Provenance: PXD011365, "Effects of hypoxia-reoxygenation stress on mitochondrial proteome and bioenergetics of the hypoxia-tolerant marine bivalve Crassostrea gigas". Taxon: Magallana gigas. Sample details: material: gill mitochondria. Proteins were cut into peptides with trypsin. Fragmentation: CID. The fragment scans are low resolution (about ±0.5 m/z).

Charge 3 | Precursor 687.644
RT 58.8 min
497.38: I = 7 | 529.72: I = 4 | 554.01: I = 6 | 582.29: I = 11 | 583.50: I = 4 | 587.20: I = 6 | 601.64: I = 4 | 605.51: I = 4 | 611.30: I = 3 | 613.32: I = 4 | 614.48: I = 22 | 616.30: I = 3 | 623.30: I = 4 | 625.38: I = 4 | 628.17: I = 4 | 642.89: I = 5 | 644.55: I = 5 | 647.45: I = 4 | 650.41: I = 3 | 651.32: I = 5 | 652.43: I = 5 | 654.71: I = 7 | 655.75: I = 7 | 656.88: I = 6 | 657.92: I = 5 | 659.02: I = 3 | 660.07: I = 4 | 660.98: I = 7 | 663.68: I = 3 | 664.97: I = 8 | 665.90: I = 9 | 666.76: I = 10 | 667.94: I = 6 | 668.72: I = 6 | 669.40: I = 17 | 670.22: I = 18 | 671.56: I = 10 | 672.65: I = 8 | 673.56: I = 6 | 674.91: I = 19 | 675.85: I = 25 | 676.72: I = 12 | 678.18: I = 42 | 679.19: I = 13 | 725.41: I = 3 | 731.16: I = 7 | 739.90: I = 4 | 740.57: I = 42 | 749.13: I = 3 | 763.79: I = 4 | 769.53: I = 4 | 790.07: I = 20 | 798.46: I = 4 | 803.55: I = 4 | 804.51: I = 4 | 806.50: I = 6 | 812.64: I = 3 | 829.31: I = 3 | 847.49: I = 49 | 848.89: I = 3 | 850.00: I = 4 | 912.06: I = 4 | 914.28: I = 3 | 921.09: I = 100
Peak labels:
675.85,y_11++
740.57,y_12++ +E
790.07,y_13++ +V
847.49,y_14++ +D
921.09,y_15++ +F
614.48,y_15+++
582.29,b_5+
666.76,y_11-H2O++
Shortlist:
#1 GYFDVEDEIDEM(ox)KVEAR [99%]
Mods: oxidation on M12
Elemental formula: C88H133N21O34S
Calculated monoisotopic mass: 2059.9045 Da
Intensity explained: 43%
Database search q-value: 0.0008
Order not shown by the fragments: G1-Y2, D7-R17